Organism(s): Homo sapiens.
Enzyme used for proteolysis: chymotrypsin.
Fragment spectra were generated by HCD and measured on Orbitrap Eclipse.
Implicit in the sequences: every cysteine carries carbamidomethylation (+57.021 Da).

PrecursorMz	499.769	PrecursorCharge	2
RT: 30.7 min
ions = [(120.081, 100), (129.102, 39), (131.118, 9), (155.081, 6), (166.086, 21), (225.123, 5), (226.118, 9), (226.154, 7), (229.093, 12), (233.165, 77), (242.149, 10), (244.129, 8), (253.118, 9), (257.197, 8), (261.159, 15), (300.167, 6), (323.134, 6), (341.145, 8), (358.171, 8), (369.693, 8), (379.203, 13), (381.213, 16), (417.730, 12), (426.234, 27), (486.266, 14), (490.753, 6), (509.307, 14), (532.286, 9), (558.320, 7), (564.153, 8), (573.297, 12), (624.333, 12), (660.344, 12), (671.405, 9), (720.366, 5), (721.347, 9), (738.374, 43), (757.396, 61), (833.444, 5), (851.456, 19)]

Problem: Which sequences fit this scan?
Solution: FLNDKKSF (very strong)

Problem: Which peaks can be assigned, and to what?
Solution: 120.081 imm F, 166.086 y1, 233.165 a2, 244.129 internal-DK, 253.118 y2, 257.197 internal-KK, 261.159 b2, 358.171 b3-NH3, 369.693 y6++, 381.213 y3, 426.234 y7++, 486.266 internal-NDKK, 509.307 y4, 624.333 y5, 720.366 y6-H2O, 721.347 y6-NH3, 738.374 y6, 833.444 b7, 851.456 y7

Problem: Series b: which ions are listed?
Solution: b2 and b7.

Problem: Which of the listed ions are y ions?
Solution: y1, y2, y3, y4, y5, y6 and y7.

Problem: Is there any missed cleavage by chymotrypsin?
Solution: Missed cleavage count: 2; located after F1 and L2.

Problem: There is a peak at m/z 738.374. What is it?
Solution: At m/z 738.374 the ion is y6, which denotes the last 6 residues (NDKKSF), charge 1+.